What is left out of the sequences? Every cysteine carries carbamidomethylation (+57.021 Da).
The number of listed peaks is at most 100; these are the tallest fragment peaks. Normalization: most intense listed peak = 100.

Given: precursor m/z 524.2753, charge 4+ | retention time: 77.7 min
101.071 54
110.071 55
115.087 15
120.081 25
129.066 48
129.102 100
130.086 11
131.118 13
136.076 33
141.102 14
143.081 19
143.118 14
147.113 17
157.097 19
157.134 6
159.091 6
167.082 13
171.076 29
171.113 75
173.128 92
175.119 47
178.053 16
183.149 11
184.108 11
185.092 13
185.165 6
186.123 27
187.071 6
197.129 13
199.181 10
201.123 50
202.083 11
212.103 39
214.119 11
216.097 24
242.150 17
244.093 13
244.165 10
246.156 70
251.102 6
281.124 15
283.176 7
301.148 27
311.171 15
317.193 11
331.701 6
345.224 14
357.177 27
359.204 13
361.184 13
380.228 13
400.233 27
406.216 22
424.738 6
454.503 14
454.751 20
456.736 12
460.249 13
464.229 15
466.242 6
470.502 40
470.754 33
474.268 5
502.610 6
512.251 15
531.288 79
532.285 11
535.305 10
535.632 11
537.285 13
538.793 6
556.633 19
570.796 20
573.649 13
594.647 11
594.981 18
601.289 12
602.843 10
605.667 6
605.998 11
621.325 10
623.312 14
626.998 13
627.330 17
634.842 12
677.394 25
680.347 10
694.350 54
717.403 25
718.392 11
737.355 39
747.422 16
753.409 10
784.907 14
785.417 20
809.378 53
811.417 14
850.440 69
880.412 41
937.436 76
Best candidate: GASPNVSNVKVETPLHM[+15.9949]AAR
Reliability: 99%
Modifications: oxidation on M17
Molecular formula: C88H148N28O29S
Monoisotopic mass: 2093.0688 Da
Error: +1.6 ppm
Intensity explained: 34%
Backbone bonds with an ion: 14 of 19
Protein: Ankyrin-1 (ANK1, P16157)
Protein positions: 427-446
Protein's organism: Homo sapiens
Measured neutral mass: 2093.072 Da
Fragment matches:
101.071,a2
110.071,imm. H
129.066,b2
175.119,y1
216.097,b3
246.156,y2
301.148,y5^2
311.171,internal PNV
317.193,y3
400.233,y4-CH4SO
406.216,y7^2
424.738,y8-CH4SO^2
456.736,y8^2
464.229,y4
470.502,y17^4
470.754,y17^4 iso1
512.251,y9-H2O^2
537.285,y5-CH4SO
538.793,y10-CH4SO^2
556.633,y15^3
570.796,y10^2
594.647,y16^3
594.981,y16^3 iso1
601.289,y5
602.843,y11-CH4SO^2
626.998,y17^3
627.330,y17^3 iso1
634.842,y11^2
747.422,y7-CH4SO
784.907,y14^2
809.378,b9-NH3
811.417,y7

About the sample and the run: Material from Homo sapiens was analysed. Conditions of this sample: strain: primary erythroid progenitor (CFU-E) cells; material: whole cell lysate; clinical group: healthy donor; treatment: unstimulated, growth factor deprived; method: label-free LC-MS/MS, Q Exactive. The protein sample was treated with trypsin for digestion. Method used for fragmentation: HCD.